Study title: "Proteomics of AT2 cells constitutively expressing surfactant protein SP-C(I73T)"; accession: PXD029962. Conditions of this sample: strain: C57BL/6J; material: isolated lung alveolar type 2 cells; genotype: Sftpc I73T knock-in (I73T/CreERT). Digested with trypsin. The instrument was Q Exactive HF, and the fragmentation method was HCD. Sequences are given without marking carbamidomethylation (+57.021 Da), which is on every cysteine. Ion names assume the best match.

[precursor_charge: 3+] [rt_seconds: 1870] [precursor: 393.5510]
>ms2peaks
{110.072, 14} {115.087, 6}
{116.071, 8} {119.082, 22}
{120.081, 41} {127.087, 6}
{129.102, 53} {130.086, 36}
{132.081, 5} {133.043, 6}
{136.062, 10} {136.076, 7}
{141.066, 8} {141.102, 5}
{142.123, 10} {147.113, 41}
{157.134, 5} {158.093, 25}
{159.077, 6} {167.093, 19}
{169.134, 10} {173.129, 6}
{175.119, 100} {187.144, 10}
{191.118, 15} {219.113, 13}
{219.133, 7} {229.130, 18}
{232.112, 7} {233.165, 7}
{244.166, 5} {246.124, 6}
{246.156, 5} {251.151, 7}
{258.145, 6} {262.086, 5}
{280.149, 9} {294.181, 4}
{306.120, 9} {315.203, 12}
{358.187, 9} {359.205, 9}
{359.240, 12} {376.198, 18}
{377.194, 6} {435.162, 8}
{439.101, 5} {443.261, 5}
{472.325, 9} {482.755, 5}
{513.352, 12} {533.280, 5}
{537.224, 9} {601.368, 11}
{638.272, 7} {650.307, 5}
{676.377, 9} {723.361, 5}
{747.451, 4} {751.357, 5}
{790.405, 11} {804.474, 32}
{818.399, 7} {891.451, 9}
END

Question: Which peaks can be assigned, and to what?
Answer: y1-H2O 129.102, y1-NH3 130.086, immonium C(cam) 133.043, immonium Y 136.076, y1 147.113, a2 187.144, y3 315.203, y8++ 482.755, y9++ 533.280, a6 723.361, y6 747.451, b6 751.357, y7 804.474

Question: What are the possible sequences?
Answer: ITCGYRLPAK
ID confidence: almost certain

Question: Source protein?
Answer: ADP-ribose glycohydrolase MACROD1 (Macrod1, Q922B1), residues 210 to 219.

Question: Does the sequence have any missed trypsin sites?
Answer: The enzyme failed to cut after R6, giving a count of 1.

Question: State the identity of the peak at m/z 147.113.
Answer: Assignment for m/z 147.113: y1, i.e. the last residue (K), charge 1+.